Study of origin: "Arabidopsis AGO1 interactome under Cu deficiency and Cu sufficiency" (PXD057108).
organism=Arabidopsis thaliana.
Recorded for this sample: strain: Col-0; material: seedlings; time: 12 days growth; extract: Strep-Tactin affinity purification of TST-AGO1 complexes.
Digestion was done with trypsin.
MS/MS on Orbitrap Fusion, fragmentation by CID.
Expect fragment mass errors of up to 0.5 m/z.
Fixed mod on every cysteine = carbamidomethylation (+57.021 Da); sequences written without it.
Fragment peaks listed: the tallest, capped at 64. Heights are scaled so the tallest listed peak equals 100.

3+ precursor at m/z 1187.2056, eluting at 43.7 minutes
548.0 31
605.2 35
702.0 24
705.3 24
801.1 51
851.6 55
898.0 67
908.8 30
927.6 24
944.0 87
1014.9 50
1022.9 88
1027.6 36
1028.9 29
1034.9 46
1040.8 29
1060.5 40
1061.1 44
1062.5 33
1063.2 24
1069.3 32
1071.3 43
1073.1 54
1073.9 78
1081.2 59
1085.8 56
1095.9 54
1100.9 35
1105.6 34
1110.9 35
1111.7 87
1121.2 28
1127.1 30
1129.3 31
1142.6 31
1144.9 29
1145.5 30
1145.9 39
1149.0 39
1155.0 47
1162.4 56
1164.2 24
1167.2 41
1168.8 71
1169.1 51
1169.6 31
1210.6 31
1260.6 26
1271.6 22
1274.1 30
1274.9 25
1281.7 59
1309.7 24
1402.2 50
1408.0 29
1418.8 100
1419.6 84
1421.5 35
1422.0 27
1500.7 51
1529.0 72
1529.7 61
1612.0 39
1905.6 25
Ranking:
1. ESGTQGYTSSWSSASGVANTYQTPHSEPVATENK selected as M+1 - high
Modifications: none
Elemental formula: C150H224N42O59
Calculated mass: 3557.5819 Da
Cleavages seen: 10 of 33
Order not fixed by the main ion series: E1-T4, G6-Y7, T8-S12, A14-V17, A18-N19, Y21-Q22, T23-P24, H25-K34
Peak identities: b7-H2O at 705.3, y14^2 at 801.1, y15^2 at 851.6, y17^2 at 944.0, y30^3 at 1062.5, y21^2 at 1100.9, y10 at 1111.7, y22^2 at 1144.9, b23-H2O^2 at 1167.2, b12 at 1271.6, y12 at 1309.7, y27^2 at 1418.8, y29^2 at 1529.0